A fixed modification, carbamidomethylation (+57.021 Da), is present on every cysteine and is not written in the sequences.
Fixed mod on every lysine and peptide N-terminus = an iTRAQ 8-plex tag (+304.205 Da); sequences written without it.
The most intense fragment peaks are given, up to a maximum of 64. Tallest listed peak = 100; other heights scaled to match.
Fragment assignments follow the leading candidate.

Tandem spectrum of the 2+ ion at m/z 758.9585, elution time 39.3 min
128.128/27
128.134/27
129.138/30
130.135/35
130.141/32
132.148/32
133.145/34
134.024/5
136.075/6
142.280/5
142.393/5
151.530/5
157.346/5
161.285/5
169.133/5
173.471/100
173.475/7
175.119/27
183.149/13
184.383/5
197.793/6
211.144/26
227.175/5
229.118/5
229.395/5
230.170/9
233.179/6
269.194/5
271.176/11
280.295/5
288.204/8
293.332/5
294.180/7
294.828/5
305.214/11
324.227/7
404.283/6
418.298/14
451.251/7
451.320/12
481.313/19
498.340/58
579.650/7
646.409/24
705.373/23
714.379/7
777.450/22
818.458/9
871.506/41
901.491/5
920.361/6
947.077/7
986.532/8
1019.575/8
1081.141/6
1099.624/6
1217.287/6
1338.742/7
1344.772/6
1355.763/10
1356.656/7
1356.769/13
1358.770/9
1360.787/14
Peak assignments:
ion	m/z
y1 +R	175.12
y2 +L	288.20
y4 +PL	498.34
y7 +MLE	871.51
y8 +D	986.53
y9 +L	1099.62
b1 +L	418.30
b3 +LD	646.41
b4 +M	777.45
b6 +LE	1019.58
y2-NH3	271.18
y4-NH3	481.31
internal-PLL	324.23
whole tag	305.21
Ranking:
1. LLDMLEPLLR, 99%
Modified residues: only the fixed ones; Molecular formula: C62[13C]7H121N16[15N]O18S; Calculated monoisotopic mass: 1515.9001 Da; Error: +1.5 ppm; Bond coverage: 7 of 9; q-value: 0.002; Stretches of unproven order: L5-E6, P7-L8

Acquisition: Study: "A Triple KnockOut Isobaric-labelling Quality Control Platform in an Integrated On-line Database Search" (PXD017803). The sample under study is from Saccharomyces cerevisiae. Digestion: trypsin. Fragmentation technique: HCD.